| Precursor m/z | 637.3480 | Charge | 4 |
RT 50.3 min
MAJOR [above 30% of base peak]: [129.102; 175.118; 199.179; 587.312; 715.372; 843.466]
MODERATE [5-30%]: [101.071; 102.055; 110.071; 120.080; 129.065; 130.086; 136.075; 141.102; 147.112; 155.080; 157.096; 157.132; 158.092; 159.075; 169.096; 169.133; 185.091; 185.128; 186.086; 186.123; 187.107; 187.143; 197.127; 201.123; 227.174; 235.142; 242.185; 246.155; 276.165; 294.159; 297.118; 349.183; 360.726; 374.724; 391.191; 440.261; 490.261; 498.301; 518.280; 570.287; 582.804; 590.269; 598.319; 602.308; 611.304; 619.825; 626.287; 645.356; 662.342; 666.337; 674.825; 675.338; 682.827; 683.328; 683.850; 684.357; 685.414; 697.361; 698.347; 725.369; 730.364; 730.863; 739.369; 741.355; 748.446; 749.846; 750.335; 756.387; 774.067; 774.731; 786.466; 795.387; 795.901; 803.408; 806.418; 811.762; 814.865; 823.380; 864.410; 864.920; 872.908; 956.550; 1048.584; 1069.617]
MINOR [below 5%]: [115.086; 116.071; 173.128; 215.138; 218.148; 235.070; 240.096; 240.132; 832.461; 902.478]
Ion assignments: y1 +R = 175.12 | y3 +SE = 391.19 | y4 +V = 490.26 | y5 +P = 587.31 | y5++ = 294.16 | y6 +Q = 715.37 | y7 +K = 843.47 | y8 +L = 956.55 | y9 +I = 1069.62 | y20+++ = 774.07 | y21+++ +I = 811.76 | b2 +II = 227.17 | b4 +DR = 498.30 | b6 +IH = 748.45 | b6++ = 374.72 | b9++ +GTE = 518.28 | b10++ +E = 582.80 | b11++ +G = 611.30 | b12++ +Q = 675.34 | b13++ +Q = 739.37 | b14++ +I = 795.90 | y1-NH3 = 158.09 | y5-NH3 = 570.29 | y6-H2O = 697.36 | y6-NH3 = 698.35 | y6-H2O++ = 349.18 | b11-H2O++ = 602.31 | b12-H2O++ = 666.34 | b13-H2O++ = 730.36 | b13-NH3++ = 730.86 | a2 = 199.18 | int. GT = 159.08 | int. VS-H2O = 169.10 | int. PV-CO = 169.13 | int. GQ = 186.09 | int. VS = 187.11 | int. PV = 197.13 | int. LK = 242.19 | imm. Q = 101.07 | imm. E = 102.06 | imm. H = 110.07
Candidate: IIDRIHGTEEGQQILKQPVSER (very high)
Modifications: none
Molecular formula: C109H184N34O36
Bond coverage: 16 of 21
Protein match: Nuclear mitotic apparatus protein 1 (NUMA1, Q14980)
Organism: Homo sapiens
Measured neutral mass: 2545.363 Da
Order taken from the database: D3-R4, I5-H6, G7-E9, S20-E21

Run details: Taxonomy: Homo sapiens. The sample: material: peripheral blood mononuclear cells; treatment: untreated control; extract: nuclear proteins; method: Q Exactive LC-MS/MS. Digestion was done with trypsin. Fragmentation technique: HCD.